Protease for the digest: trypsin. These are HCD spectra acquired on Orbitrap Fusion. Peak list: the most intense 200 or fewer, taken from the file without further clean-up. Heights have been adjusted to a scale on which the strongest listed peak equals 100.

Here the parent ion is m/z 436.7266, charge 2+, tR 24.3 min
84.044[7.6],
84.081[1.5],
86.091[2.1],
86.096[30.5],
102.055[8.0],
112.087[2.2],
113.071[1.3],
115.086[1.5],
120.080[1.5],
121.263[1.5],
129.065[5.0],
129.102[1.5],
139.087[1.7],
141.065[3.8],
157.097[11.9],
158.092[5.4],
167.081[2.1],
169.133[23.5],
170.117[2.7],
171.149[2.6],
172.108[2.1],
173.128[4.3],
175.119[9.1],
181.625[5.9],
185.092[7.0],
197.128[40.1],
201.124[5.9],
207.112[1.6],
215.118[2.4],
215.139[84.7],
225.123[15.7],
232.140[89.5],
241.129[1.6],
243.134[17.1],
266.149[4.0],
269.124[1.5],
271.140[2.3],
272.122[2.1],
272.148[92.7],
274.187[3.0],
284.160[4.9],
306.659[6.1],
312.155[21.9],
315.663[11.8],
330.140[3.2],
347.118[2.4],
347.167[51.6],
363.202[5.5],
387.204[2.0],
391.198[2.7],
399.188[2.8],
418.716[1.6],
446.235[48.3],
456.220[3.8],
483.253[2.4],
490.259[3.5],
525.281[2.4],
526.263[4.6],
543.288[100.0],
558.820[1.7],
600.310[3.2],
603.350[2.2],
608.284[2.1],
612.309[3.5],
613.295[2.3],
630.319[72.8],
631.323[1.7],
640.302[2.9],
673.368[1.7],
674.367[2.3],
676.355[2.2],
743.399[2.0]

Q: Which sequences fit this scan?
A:
- ELSPVDGR, high

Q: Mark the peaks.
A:
175.119: y1
232.140: y2
347.167: y3
446.235: y4
543.288: y5
272.148: y5^2
630.319: y6
315.663: y6^2
743.399: y7
243.134: b2
158.092: y1-NH3
330.140: y3-NH3
525.281: y5-H2O
526.263: y5-NH3
612.309: y6-H2O
613.295: y6-NH3
306.659: y6-H2O^2
363.202: y7-H2O^2
225.123: b2-H2O
312.155: b3-H2O
102.055: a1
215.139: a2
157.097: internal SP-CO
167.081: internal SP-H2O
169.133: internal PV-CO
173.128: internal LS-CO
185.092: internal SP
197.128: internal PV
201.124: internal LS
266.149: internal SPV-H2O
272.122: internal VDG
284.160: internal SPV
399.188: internal SPVD
84.044: E-H2O immonium
86.096: L/I immonium
112.087: R-NH3 immonium
631.323: y6 isotope

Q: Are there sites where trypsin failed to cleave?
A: It has none.

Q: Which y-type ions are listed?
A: y1, y2, y3, y4, y5, y6 and y7.